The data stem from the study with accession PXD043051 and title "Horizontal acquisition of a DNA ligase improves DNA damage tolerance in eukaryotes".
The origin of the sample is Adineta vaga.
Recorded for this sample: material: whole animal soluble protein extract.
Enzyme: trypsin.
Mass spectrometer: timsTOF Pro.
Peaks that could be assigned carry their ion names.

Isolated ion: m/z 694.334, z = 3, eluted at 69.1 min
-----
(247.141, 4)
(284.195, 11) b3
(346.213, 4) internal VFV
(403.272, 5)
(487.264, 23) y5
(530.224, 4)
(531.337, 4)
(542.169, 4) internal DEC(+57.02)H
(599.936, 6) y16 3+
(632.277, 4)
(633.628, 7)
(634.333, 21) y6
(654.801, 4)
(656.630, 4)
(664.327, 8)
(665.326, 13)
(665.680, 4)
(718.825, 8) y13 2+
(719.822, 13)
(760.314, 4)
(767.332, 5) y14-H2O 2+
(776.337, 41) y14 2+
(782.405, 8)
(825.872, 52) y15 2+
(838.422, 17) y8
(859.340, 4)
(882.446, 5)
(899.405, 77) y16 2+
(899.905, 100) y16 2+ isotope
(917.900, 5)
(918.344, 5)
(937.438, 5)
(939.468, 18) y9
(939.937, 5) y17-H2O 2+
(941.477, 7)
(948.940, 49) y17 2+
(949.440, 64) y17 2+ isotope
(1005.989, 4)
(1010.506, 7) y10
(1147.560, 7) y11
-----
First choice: ALVFVDEC(+57.02)HATGFFGPTGR
Estimated confidence: very high
Modified residues: carbamidomethylation on C8 | Molecular formula: C94H137N25O27S | Calculated monoisotopic mass: 2079.9836 Da | Matched intensity: 81% | Bond coverage: 11 of 18 | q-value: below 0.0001 | Observed mass: 2079.980 Da | Residues the ladder does not order: A1-L2, E7-C8, G12-F13, G15-R19